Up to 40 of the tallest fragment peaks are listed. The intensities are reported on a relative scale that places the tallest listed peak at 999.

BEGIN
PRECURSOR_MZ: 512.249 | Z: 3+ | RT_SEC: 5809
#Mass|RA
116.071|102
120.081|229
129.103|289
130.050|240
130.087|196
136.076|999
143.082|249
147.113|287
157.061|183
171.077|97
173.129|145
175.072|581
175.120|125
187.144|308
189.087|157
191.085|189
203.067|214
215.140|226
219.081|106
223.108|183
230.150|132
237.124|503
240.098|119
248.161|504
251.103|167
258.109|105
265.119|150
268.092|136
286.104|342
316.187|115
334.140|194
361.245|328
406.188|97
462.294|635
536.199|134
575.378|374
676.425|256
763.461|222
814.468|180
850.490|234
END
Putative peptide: DSTYSMSSTLTLTK (confidence 99%)
Molecular formula: C64H107N15O26S; Theoretical neutral mass: 1533.7232 Da; Matched intensity: 80%; Cleavages seen: 9 of 13; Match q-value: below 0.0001; Order taken from the database: D1-S2, T3-M6
Fragment ions: 147.113 is y1, 248.161 is y2, 361.245 is y3, 462.294 is y4, 575.378 is y5, 676.425 is y6, 763.461 is y7, 850.490 is y8, 203.067 is b2, 129.103 is y1-H2O, 130.087 is y1-NH3, 230.150 is y2-H2O, 116.071 is y2-NH3^2, 286.104 is b3-H2O, 536.199 is b5-H2O, 175.072 is a2, 171.077 is internal ST-H2O, 187.144 is internal TL-CO, 189.087 is internal ST, 191.085 is internal SM-CO, 215.140 is internal TL, 219.081 is internal SM, 223.108 is internal YS-CO, 237.124 is internal TY-CO, 251.103 is internal YS, 265.119 is internal TY, 316.187 is internal TLT, 136.076 is imm Y

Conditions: enzyme=trypsin. The peptide ions were fragmented by HCD; the mass spectrometer was Q Exactive HF.